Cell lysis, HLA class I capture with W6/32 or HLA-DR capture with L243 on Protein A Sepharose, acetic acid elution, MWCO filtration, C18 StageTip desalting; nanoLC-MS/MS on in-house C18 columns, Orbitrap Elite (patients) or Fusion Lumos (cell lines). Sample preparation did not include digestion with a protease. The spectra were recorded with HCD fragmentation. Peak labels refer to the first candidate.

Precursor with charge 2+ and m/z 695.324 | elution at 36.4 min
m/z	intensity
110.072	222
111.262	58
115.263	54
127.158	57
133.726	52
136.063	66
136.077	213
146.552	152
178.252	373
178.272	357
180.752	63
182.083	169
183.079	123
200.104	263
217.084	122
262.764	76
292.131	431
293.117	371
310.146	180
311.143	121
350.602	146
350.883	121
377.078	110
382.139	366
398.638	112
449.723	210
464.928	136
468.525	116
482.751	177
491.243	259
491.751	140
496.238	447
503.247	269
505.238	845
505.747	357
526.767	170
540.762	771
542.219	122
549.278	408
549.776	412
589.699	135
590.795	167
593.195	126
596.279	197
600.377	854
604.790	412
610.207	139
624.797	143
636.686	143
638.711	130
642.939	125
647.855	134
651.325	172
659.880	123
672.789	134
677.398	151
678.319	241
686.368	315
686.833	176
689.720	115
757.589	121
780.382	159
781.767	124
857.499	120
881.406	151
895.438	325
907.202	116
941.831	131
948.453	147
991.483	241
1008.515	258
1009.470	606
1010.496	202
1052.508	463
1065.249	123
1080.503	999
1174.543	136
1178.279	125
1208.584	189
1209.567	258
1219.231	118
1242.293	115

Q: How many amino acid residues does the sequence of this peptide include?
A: Residue count: 11.

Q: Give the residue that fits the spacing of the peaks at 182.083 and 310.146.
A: They sit 128.063 apart, and that matches glutamine (Q) (residue mass 128.059).

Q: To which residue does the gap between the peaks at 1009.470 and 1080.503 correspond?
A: Here the gap is 71.033, a match for alanine (A) with its residue mass of 71.037.

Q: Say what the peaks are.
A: 182.083 is y1; 310.146 is y2; 895.438 is y7; 1008.515 is y8; 382.139 is b3; 651.325 is b5; 780.382 is b6; 881.406 is b7; 1009.470 is b8; 505.238 is b8++; 1080.503 is b9; 540.762 is b9++; 1208.584 is b10; 604.790 is b10++; 292.131 is y2-H2O; 293.117 is y2-NH3; 991.483 is y8-NH3; 496.238 is b8-H2O++; 596.279 is b10-NH3++; 217.084 is a2; 110.072 is imm(H); 136.077 is imm(Y)

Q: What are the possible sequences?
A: DEHLRETQAQY [confident, 99%]

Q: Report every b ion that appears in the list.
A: b3, b5, b6, b7, b8, b9 and b10.

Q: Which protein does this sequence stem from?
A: Neurabin-2 (PPP1R9B, Q96SB3), residues 738 to 748.

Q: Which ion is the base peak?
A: mz=1080.503; ion=b9; description=the first 9 residues (DEHLRETQA), charge 1+